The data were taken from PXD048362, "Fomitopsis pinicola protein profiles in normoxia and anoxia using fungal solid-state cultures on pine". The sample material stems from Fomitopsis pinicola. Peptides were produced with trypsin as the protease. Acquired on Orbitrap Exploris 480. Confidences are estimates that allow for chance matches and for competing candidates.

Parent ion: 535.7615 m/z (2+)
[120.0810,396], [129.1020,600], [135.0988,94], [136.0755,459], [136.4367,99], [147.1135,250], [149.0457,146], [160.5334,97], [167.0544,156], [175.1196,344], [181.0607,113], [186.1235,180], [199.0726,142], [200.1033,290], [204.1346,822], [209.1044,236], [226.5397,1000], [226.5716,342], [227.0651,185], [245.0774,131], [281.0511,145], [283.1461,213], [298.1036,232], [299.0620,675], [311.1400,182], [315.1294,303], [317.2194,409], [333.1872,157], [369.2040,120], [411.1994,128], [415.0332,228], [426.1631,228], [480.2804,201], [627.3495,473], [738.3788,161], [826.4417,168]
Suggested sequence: EDAQFYLGK 0.99
PTMs: none; Chemical formula: C49H71N11O16; Theoretical neutral mass: 1069.5080 Da; Residues whose order the peaks leave open: E1-D2, A3-Q4
Explained peaks: 120.08 is imm F, 129.10 is y1-H2O+, 136.08 is imm Y, 147.11 is y1+, 186.12 is y2-H2O+, 200.10 is int. AQ, 204.13 is y2+, 227.07 is b2-H2O+, 245.08 is b2+, 283.15 is int. FY-CO, 298.10 is b3-H2O+, 311.14 is int. FY, 315.13 is int. DAQ, 317.22 is y3+, 426.16 is b4-H2O+, 480.28 is y4+, 627.35 is y5+, 738.38 is y6-NH3+, 826.44 is y7+